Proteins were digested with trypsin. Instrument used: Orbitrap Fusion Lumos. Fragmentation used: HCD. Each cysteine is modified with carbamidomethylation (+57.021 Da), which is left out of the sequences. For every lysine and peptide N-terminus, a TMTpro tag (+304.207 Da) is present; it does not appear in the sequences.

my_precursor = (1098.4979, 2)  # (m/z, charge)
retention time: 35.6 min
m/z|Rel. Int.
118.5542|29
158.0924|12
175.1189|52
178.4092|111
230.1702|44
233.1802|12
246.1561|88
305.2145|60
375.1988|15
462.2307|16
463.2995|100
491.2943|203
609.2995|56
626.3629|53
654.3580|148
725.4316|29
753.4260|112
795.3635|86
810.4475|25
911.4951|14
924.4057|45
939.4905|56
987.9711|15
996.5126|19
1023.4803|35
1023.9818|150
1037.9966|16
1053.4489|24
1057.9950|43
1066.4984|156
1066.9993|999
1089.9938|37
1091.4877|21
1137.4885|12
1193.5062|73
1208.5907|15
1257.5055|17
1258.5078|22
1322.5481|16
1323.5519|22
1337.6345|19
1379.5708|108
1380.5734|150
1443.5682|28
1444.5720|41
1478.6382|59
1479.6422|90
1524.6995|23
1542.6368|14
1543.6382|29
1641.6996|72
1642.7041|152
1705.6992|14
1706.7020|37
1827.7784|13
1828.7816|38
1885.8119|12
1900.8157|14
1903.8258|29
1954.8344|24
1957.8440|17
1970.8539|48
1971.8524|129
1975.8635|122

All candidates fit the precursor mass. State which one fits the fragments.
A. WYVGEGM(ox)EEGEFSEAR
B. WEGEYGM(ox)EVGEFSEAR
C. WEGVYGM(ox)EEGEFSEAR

A, i.e. WYVGEGM(ox)EEGEFSEAR.

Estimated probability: 99%
Ions assigned: 491.29 -> b1, 1066.50 -> p-64^2+, 1380.57 -> y13-64 isotope, 654.36 -> b2, 753.43 -> b3, 1379.57 -> y13-64, 463.30 -> a1, 1479.64 -> y14-64 isotope, 246.16 -> y2, 795.36 -> y7, 1193.51 -> y11-64, 1641.70 -> y15-64, 305.21 -> tag ion, 1478.64 -> y14-64, 609.30 -> y5, 939.49 -> b5, 626.36 -> a2, 175.12 -> y1, 924.41 -> y8, 1444.57 -> y13 isotope, 1089.99 -> p-17^2+, 725.43 -> a3, 1443.57 -> y13, 810.45 -> b4, 1053.45 -> y9, 1323.55 -> y12-64 isotope, 1258.51 -> y11 isotope, 1337.63 -> b9-64, 996.51 -> b6, 1257.51 -> y11, 1322.55 -> y12-64, 462.23 -> y4, 1208.59 -> b8-64, 375.20 -> y3, 911.50 -> a5, 1542.64 -> y14, 1705.70 -> y15, 158.09 -> y1-17